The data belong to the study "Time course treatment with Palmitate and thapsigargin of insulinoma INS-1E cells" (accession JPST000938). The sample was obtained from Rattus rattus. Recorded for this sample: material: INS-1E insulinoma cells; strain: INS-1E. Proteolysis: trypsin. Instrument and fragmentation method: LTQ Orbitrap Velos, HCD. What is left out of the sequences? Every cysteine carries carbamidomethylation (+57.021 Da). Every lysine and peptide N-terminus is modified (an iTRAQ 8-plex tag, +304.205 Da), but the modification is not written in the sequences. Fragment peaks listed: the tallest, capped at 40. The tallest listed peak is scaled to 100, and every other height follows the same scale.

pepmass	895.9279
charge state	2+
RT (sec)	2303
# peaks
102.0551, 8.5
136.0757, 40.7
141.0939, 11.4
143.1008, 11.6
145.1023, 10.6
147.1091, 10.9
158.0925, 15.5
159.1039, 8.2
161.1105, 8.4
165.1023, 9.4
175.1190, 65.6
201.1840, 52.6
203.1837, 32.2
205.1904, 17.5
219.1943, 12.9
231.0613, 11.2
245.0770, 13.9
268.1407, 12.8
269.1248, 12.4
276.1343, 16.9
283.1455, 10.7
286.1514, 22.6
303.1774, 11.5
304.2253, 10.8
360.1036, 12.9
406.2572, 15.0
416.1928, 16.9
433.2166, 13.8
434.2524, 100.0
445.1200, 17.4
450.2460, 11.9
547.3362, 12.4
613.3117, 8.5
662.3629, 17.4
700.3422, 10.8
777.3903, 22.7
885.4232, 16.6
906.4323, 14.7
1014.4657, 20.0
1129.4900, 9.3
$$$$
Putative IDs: {"EIDDEANSYFQR": "confident"}
Modified residues: only the fixed ones
Elemental formula: C70[13C]7H115N20[15N]O28
Monoisotopic mass: 1789.8426 Da
Matched intensity: 65%
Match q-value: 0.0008
Observed mass: 1789.841 Da
Explained peaks: {"175.1190": "y1", "303.1774": "y2", "450.2460": "y3", "613.3117": "y4", "700.3422": "y5", "885.4232": "y7", "1014.4657": "y8", "1129.4900": "y9", "434.2524": "b1", "547.3362": "b2", "662.3629": "b3", "777.3903": "b4", "906.4323": "b5", "158.0925": "y1-17", "286.1514": "y2-17", "433.2166": "y3-17", "406.2572": "a1", "231.0613": "int. DD", "245.0770": "int. DE", "276.1343": "int. FQ", "360.1036": "int. DDE", "102.0551": "immonium E", "136.0757": "immonium Y"}